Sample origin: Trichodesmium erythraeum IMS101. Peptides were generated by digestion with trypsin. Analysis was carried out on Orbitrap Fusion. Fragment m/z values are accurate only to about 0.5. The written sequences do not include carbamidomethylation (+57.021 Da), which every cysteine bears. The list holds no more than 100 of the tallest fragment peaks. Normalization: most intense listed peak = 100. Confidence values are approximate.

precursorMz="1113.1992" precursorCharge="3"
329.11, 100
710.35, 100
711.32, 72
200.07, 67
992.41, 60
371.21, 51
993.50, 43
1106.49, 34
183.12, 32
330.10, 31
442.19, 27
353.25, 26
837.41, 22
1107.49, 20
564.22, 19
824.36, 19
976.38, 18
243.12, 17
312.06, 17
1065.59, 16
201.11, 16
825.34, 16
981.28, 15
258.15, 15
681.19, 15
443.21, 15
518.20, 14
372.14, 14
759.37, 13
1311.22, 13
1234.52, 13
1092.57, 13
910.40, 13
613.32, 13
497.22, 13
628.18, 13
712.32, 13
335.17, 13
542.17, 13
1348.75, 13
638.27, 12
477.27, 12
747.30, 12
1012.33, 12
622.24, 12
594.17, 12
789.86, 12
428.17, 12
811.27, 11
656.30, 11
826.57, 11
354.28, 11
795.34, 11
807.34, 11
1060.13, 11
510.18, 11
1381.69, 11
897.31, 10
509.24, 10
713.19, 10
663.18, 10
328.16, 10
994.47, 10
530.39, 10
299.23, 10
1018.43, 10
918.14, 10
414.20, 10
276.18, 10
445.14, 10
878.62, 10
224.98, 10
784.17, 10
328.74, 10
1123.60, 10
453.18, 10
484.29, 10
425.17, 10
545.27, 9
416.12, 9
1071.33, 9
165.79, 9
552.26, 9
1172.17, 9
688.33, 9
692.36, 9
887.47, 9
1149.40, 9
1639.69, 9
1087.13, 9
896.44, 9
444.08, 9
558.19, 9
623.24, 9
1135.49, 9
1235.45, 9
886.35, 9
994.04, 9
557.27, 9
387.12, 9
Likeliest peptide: AQEIVDLSSNGYYM[Oxidation]LQQFQNPANPEIHSK (90%)
Modifications: oxidation on M14 | Calculated mass: 3336.5721 Da | Precursor mass error: +1.1 ppm | Residues the ladder does not order: A1-Q2, V5-D6, L7-Q17, P21-A22, H27-K29
What each peak is: 371.21 -> y3 | 484.29 -> y4 | 613.32 -> y5 | 710.35 -> y6 | 824.36 -> y7 | 992.41 -> y9 | 1106.49 -> y10 | 1234.52 -> y11 | 1381.69 -> y12 | 200.07 -> b2 | 329.11 -> b3 | 442.19 -> b4 | 656.30 -> b6 | 692.36 -> y6-H2O | 807.34 -> y7-NH3 | 183.12 -> b2-NH3 | 312.06 -> b3-NH3 | 425.17 -> b4-NH3 | 638.27 -> b6-H2O | 414.20 -> a4 | 372.14 -> y3 M+1 | 993.50 -> y9 M+1 | 1107.49 -> y10 M+1 | 1235.45 -> y11 M+1